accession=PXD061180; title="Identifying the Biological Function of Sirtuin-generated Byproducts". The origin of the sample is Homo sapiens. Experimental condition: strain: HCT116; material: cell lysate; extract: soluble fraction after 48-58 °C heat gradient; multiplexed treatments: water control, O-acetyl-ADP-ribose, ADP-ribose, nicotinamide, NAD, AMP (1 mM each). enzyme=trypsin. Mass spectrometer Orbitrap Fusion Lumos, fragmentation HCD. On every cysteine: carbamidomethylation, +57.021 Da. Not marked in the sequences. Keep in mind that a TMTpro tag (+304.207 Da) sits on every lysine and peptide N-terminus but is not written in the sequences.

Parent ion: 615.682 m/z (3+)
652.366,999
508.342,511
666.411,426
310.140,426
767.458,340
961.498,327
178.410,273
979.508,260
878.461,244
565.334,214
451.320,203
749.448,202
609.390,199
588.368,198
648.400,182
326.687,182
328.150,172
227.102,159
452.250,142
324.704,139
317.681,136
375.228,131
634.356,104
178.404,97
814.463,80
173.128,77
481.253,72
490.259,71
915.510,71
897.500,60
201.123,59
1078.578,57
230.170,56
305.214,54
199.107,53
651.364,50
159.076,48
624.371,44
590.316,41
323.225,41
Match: M(ox)ISPETVTGTGK [99%]
Modified residues: oxidation on M1; Formula: C67[13C]14H139N15[15N]4O26S; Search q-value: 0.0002; Taxon: Homo sapiens; Precursor neutral mass: 1844.024 Da; Peptide ends: one end was not made by the enzyme; Order not shown by the fragments: P4-E5
Matched peaks: 652.366 -> b3, 508.342 -> y2, 666.411 -> y4, 310.140 -> int. PET-H2O, 767.458 -> y5, 961.498 -> b6-H2O, 979.508 -> b6, 878.461 -> b5, 565.334 -> b2, 451.320 -> y1, 749.448 -> y5-H2O, 609.390 -> y3, 588.368 -> b3-CH4SO, 648.400 -> y4-H2O, 328.150 -> int. PET, 227.102 -> int. PE, 452.250 -> b1, 324.704 -> y4-H2O²⁺, 375.228 -> y5-H2O²⁺, 634.356 -> b3-H2O, 814.463 -> b5-CH4SO, 173.128 -> int. IS-CO, 915.510 -> b6-CH4SO, 201.123 -> int. IS, 1078.578 -> b7, 305.214 -> tag ion, 199.107 -> int. PE-CO, 159.076 -> int. TG, 624.371 -> a3